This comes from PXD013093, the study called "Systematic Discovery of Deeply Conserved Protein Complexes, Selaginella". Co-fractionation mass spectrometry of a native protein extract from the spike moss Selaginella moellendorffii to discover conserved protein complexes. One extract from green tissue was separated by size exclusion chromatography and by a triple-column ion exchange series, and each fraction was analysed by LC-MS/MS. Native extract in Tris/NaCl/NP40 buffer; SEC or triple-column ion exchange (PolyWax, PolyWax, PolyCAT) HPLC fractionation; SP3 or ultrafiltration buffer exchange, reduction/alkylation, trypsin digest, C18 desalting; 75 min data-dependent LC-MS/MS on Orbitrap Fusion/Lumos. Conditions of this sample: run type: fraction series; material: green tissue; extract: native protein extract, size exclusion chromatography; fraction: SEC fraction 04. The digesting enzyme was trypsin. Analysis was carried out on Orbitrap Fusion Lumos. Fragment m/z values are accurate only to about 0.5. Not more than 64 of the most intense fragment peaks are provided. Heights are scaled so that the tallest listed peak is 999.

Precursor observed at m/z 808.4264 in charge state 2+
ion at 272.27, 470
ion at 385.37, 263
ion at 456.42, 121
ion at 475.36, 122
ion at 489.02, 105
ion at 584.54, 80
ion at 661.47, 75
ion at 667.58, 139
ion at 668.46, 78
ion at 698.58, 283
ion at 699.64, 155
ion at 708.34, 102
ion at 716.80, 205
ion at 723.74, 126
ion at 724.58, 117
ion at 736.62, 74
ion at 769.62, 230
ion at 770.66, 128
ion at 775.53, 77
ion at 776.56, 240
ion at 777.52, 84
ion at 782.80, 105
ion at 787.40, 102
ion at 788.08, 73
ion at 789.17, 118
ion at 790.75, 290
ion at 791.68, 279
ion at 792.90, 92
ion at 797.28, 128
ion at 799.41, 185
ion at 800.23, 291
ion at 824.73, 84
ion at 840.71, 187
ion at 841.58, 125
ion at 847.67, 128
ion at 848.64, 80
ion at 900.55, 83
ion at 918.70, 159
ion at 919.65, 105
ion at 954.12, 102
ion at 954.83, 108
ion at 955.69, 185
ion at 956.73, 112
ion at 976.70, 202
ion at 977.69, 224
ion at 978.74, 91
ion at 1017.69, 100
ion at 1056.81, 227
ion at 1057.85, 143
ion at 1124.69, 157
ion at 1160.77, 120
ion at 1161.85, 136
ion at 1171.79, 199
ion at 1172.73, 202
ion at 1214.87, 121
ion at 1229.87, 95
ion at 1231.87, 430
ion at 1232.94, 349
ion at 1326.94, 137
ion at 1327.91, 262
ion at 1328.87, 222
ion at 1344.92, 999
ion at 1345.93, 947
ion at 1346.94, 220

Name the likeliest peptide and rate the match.
LAFLDTDAANQALPR (confidence 99%)

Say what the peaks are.
272.27  y_2
385.37  y_3 or y_7++
456.42  y_4
584.54  y_5
661.47  b_6
698.58  y_6
699.64  y_6 isotope
716.80  y_13++
769.62  y_7
770.66  y_7 isotope
776.56  b_7
777.52  b_7 isotope
840.71  y_8
841.58  y_8 isotope
847.67  b_8
848.64  b_8 isotope
900.55  b_9-H2O
918.70  b_9
919.65  b_9 isotope
955.69  y_9
956.73  y_9 isotope
1056.81  y_10
1057.85  y_10 isotope
1160.77  b_11
1171.79  y_11
1231.87  b_12
1232.94  b_12 isotope
1326.94  b_13-H2O
1327.91  b_13-NH3
1328.87  b_13-NH3 isotope
1344.92  b_13
1345.93  b_13 isotope